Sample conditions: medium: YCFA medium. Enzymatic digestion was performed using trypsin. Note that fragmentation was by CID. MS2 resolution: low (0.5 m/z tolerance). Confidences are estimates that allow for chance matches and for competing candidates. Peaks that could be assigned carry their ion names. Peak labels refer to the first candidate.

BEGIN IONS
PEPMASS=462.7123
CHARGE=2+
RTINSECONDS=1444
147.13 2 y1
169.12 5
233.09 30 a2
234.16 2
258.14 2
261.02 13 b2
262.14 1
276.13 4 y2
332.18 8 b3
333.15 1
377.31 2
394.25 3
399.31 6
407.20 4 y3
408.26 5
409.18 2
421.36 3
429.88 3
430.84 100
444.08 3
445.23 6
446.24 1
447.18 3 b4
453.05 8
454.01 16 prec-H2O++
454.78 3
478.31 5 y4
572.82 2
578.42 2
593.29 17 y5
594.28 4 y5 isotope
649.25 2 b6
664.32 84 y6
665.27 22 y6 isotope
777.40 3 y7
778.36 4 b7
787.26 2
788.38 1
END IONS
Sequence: M(+15.99)IADAMEK
Conf.: very high, 99%
PTMs: oxidation on M1
Formula: C37H65N9O14S2
Calculated mass: 923.4092 Da
Mass error: +0.9 ppm
Share of listed intensity explained: 57%
Bond coverage: 7 of 7
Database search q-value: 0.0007
Source protein: Chaperonin GroEL (groEL, A0A1M5YVS5)
Measured neutral mass: 923.410 Da
Order taken from the database: none